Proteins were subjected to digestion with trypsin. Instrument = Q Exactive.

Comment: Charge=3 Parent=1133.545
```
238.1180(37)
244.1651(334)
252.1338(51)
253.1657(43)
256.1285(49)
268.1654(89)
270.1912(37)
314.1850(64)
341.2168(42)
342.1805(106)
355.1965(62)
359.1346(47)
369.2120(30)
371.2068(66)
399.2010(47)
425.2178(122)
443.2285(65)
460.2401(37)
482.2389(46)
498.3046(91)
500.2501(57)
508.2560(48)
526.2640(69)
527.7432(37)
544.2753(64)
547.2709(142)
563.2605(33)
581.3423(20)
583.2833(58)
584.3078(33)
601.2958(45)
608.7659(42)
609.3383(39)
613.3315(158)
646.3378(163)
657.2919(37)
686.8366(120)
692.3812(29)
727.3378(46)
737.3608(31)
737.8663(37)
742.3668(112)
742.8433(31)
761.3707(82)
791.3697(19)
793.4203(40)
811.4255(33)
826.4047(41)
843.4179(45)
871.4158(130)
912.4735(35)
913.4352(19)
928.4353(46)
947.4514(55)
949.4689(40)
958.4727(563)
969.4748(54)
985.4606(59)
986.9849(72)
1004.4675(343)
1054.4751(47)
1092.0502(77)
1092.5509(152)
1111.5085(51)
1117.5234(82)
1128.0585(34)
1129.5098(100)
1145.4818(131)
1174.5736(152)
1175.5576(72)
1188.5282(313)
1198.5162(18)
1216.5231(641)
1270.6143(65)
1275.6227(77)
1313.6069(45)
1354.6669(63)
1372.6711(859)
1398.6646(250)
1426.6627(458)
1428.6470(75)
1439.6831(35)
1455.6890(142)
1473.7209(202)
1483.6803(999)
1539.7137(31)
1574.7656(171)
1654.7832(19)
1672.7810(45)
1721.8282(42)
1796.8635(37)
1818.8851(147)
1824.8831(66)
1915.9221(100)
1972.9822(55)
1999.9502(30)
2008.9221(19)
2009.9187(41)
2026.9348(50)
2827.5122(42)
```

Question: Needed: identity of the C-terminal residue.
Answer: That is lysine (K).

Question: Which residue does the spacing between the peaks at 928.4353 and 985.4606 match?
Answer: The gap amounts to 57.0253; the matching residue is glycine (G) at residue mass 57.0215.

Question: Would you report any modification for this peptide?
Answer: Yes, this peptide has carbamidomethylation on C10.

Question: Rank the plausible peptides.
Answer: LRLDDEEGGC[Carbamidomethyl]APLGPPFTTPTGIGWDVSSEPK
Chance of being right: 0.99

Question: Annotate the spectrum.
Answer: 238.1180 int. PTG-H2O, 244.1651 y2, 252.1338 int. GPP, 253.1657 b2-NH3, 256.1285 int. PTG, 268.1654 int. PLG, 270.1912 b2, 342.1805 int. PPF, 355.1965 y3-H2O, 359.1346 int. GWD, 369.2120 int. PTGI, 399.2010 int. GPPF, 443.2285 int. PPFT, 460.2401 y4, 498.3046 b4, 544.2753 int. PPFTT, 547.2709 y5, 608.7659 b11²⁺, 609.3383 int. PLGPPF, 613.3315 b5, 646.3378 y6, 657.2919 b12²⁺, 686.8366 y13²⁺, 737.3608 y14²⁺, 737.8663 y14²⁺+i, 742.3668 b6, 761.3707 y7, 843.4179 a7, 871.4158 b7, 928.4353 b8, 947.4514 y8, 949.4689 y18-H2O²⁺, 958.4727 y18²⁺, 985.4606 b9, 986.9849 y19²⁺, 1004.4675 y9, 1092.0502 y21²⁺, 1092.5509 y21²⁺+i, 1145.4818 b10, 1174.5736 y11, 1188.5282 a11, 1198.5162 b11-H2O, 1216.5231 b11, 1275.6227 y12, 1354.6669 y13-H2O, 1372.6711 y13, 1398.6646 a13, 1426.6627 b13, 1455.6890 y14-H2O, 1473.7209 y14, 1483.6803 b14, 1574.7656 y15, 1721.8282 y16, 1818.8851 y17, 1915.9221 y18, 1972.9822 y19, 2008.9221 b19-H2O, 2009.9187 b19-NH3, 2026.9348 b19

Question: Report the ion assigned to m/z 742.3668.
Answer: m/z 742.3668 corresponds to b6, i.e. the first 6 residues (LRLDDE), charge 1+.

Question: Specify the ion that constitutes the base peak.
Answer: The identity of the m/z 1483.6803 peak is b14: the first 14 residues (LRLDDEEGGCAPLG), charge 1+.

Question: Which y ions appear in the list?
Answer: y2, y4, y5, y6, y7, y8, y9, y11, y12, y13, y14, y15, y16, y17, y18, y19 and y21.